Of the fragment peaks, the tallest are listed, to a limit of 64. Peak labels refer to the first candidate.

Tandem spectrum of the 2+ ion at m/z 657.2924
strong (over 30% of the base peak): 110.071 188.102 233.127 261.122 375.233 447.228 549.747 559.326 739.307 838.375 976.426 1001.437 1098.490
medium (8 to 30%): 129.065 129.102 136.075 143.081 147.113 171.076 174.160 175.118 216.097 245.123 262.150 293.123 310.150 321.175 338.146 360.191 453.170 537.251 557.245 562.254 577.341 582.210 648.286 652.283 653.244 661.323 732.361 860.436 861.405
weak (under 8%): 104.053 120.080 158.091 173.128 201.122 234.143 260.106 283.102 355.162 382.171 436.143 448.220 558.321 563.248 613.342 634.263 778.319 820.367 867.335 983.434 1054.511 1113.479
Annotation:
147.113 → y1
234.143 → y2
321.175 → y3
537.251 → y5
739.307 → y7
838.375 → y8
1001.437 → y9
1098.490 → y10
549.747 → y10(2+)
216.097 → b2
129.102 → y1-18
634.263 → y6-18
820.367 → y8-18
983.434 → y9-18
188.102 → a2
648.286 → precursor-18(2+)
360.191 → int. PYV
136.075 → imm. Y
Possible peptides:
#1 NTPYVSDTDSSK, fairly high, 90%
Elemental formula: C54H84N14O24
Explained intensity: 39%
Bond coverage: 8 of 11
Organism: Vibrio cholerae
Observed mass: 1312.570 Da

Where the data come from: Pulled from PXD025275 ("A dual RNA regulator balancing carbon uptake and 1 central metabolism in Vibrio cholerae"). Sample species: Vibrio cholerae O1 biovar El Tor str. N16961. Co-immunoprecipitation proteomics to identify proteins binding the small protein VcdP in Vibrio cholerae. Wild-type cells carrying an empty vector control or a SPA-tagged VcdP over-expression plasmid were pulled down with anti-FLAG antibody, in three replicates each. Conditions of this sample: material: cell lysate immunoprecipitate; genotype: wild type with SPA-tagged vcdP over-expression plasmid; treatment: anti-FLAG pull-down; medium: LB; time: mid-log phase. Enzyme used for proteolysis: trypsin. Recorded with HCD fragmentation (instrument: Q Exactive Plus).